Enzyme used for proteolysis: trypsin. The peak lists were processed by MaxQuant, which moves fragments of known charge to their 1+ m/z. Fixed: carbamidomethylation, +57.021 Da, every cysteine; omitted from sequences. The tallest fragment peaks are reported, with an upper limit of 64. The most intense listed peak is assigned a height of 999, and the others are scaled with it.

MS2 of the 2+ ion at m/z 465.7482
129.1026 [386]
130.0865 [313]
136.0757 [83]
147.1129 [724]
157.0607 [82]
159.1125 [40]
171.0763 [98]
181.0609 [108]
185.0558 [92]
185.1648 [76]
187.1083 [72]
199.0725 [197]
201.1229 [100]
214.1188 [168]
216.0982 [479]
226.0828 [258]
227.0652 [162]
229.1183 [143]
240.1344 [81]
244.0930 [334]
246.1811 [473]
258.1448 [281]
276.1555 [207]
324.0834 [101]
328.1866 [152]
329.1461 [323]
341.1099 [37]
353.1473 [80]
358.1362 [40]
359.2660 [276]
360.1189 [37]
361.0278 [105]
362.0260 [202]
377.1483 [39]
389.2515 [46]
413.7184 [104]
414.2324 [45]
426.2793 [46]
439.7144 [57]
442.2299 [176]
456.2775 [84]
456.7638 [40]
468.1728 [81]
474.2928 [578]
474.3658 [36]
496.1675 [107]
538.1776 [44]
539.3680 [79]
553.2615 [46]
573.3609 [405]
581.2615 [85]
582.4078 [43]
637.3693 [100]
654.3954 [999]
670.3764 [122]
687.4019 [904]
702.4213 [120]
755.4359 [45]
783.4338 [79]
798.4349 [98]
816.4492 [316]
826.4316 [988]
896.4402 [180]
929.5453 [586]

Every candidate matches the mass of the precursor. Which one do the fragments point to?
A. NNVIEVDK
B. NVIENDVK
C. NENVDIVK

C (NENVDIVK). For the b and y ions, the match counts are 2 for A, 4 for B and 9 for C.

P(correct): 99%
Peak assignments:
* 129.10 = y1-H2O+
* 130.09 = y1-NH3+
* 147.11 = y1+
* 201.12 = internal DI-CO
* 214.12 = internal NV
* 216.10 = a2+
* 226.08 = b2-H2O+
* 227.07 = b2-NH3+
* 229.12 = internal DI
* 244.09 = b2+
* 246.18 = y2+
* 328.19 = internal VDI
* 329.15 = internal NVD
* 341.11 = b3-NH3+
* 358.14 = b3+
* 359.27 = y3+
* 442.23 = internal NVDI
* 456.28 = y4-H2O+
* 474.29 = y4+
* 573.36 = y5+
* 670.38 = y6-NH3+
* 687.40 = y6+
* 798.43 = y7-H2O+
* 816.45 = y7+